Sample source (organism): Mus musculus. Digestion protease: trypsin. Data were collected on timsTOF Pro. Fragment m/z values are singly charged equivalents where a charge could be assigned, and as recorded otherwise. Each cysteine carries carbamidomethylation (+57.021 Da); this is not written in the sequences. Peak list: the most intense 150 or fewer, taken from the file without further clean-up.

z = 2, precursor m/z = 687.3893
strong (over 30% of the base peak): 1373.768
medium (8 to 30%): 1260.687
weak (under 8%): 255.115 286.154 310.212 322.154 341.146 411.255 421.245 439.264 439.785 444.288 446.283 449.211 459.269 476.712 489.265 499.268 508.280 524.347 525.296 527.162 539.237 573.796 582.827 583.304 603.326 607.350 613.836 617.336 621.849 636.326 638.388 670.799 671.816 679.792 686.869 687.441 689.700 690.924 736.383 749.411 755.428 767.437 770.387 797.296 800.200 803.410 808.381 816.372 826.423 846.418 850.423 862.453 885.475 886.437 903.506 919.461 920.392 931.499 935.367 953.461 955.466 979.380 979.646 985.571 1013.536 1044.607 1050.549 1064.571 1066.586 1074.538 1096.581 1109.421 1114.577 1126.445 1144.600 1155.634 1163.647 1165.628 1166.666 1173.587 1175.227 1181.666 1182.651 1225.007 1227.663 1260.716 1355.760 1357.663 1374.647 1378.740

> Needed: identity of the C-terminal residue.
K, lysine.

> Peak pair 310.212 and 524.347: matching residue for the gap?
The interval measures 214.135 and matches lysine (K) with hydroxyisobutyrylation, residue mass 214.132.

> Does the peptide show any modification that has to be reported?
Yes. Reportable: hydroxyisobutyrylation on K4.

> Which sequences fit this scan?
LPVK(+86.04)NEYPSIK
Probability: 85%
Not ruled out: none in contention

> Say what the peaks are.
y10 1260.69, b9 1114.58, y7 850.42, y8 1064.57, y4 444.29, y9 1163.65, b6 767.44, y6 736.38, b6-H2O 749.41, y10-H2O^2 621.85, b5 638.39, y5 607.35, b4 524.35, b3 310.21, b10 1227.66, b9-H2O 1096.58

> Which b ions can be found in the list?
b3, b4, b5, b6, b9 and b10.

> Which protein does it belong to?
NPC intracellular cholesterol transporter 2 (Npc2, Q9Z0J0), residues 113 to 123.